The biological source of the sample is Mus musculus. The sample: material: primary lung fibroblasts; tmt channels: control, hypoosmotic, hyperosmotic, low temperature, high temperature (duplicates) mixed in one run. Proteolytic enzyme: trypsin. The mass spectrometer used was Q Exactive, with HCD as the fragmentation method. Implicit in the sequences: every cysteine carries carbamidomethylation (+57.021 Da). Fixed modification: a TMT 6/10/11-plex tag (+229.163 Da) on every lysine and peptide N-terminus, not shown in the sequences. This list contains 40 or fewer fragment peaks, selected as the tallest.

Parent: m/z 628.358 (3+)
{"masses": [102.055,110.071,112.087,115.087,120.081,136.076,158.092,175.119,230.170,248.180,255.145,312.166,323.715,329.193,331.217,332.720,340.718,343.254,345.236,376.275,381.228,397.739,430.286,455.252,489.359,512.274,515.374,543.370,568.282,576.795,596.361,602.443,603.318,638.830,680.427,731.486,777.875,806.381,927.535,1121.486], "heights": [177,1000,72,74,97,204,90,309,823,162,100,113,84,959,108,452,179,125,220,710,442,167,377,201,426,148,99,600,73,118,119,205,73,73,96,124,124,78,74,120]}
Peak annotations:
102.055	imm(E)
110.071	imm(H)
230.170	cleaved tag
331.217	b1
340.718	b4++
376.275	y1
397.739	b5++
430.286	b2
455.252	b6++
489.359	y2
512.274	b7++
515.374	a3
543.370	b3
568.282	b8-NH3++
576.795	b8++
602.443	y3
680.427	b4
731.486	y4
Call: TVIHNDNEELIK, probability 0.99
Mods: only the fixed ones; Formula: C77[13C]8H141N19[15N]2O26; Matched intensity: 57%; Source protein: Transcription initiation factor TFIID subunit 1 (Taf1, Q80UV9); Location: 1327-1338; Precursor neutral mass: 1882.052 Da